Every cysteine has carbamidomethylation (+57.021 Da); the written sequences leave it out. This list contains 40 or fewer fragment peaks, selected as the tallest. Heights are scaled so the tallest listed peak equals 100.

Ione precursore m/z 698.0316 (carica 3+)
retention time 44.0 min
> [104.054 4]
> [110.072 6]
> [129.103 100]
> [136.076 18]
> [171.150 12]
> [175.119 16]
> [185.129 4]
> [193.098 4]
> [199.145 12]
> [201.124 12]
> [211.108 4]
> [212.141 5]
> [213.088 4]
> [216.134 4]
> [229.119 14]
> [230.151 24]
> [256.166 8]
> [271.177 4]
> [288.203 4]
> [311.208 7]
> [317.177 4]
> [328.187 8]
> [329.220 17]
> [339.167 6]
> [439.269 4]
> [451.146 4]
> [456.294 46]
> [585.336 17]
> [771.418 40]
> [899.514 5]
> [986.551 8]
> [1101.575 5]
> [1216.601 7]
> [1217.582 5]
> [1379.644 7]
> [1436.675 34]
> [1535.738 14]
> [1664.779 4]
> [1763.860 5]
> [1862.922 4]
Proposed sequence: TKVVEVGYDDSKWEPALR [99%]
Calculated mass: 2091.0637 Da; Share of listed intensity explained: 72%; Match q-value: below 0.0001; Observed mass: 2091.073 Da; Stretches of unproven order: T1-K2, P15-A16
Peak assignments: 136.076 Imm-Y | 171.150 internal VV-CO | 175.119 y1 | 185.129 internal AL | 199.145 internal VV | 201.124 internal VE-CO | 211.108 internal VE-H2O | 212.141 b2-H2O | 216.134 internal SK | 229.119 internal VE | 230.151 b2 | 271.177 y2-NH3 | 288.203 y2 | 311.208 b3-H2O | 328.187 internal VVE | 329.220 b3 | 439.269 y4-NH3 | 451.146 internal GYDD | 456.294 y4 | 585.336 y5 | 771.418 y6 | 899.514 y7 | 986.551 y8 | 1101.575 y9 | 1216.601 y10 | 1379.644 y11 | 1436.675 y12 | 1535.738 y13 | 1664.779 y14 | 1763.860 y15 | 1862.922 y16

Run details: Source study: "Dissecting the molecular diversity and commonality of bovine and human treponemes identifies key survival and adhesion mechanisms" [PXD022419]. The digest was prepared with trypsin. The peptides were measured on Q Exactive.